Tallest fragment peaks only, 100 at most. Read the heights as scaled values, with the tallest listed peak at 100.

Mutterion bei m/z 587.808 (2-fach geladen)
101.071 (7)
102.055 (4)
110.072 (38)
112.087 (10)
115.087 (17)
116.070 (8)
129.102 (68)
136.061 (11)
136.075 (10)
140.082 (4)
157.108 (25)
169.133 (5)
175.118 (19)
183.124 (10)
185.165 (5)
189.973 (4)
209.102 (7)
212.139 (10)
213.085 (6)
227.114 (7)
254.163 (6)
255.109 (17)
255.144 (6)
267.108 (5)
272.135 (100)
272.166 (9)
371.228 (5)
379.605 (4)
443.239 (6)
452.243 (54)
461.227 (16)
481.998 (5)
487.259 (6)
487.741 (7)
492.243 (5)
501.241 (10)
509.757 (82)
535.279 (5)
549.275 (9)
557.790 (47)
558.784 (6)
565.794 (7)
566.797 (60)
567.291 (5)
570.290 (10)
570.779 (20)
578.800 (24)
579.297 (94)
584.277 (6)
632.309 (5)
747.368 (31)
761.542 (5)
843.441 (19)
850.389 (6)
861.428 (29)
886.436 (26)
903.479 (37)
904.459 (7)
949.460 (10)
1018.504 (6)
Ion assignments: y1 175.118, y7 903.479, y7^2 452.243, y8 1018.504, y8^2 509.757, b2 272.135, b5 584.277, y1-H2O 157.108, y2-H2O 254.163, y2-NH3 255.144, y7-H2O^2 443.239, y8-NH3^2 501.241, b2-NH3 255.109, b8-NH3^2 492.243, parent-H2O^2 578.800, parent-NH3^2 579.297, internal-DP 213.085, immonium R-NH3 112.087, immonium Y 136.075
Top hit: RDPTNYRPR [90%]
Chemical formula: C49H79N19O15
Calculated mass: 1173.6003 Da
Bond coverage: 4 of 8
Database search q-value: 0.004
Protein: Translation initiation factor RLI1 (NCU03061, Q7SD02)
Position in protein: 571-579
Species: Neurospora crassa
Neutral mass: 1173.601 Da

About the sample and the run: The sample comes from Neurospora crassa. Sample details: strain: FGSC 2489; genotype: wild type; medium: Vogel's salts, pre-grown on 2% sucrose; treatment: glucomannodextrins; dose: 2 mM; time: 2 minute. Enzyme used for proteolysis: trypsin. The instrument used was Q Exactive.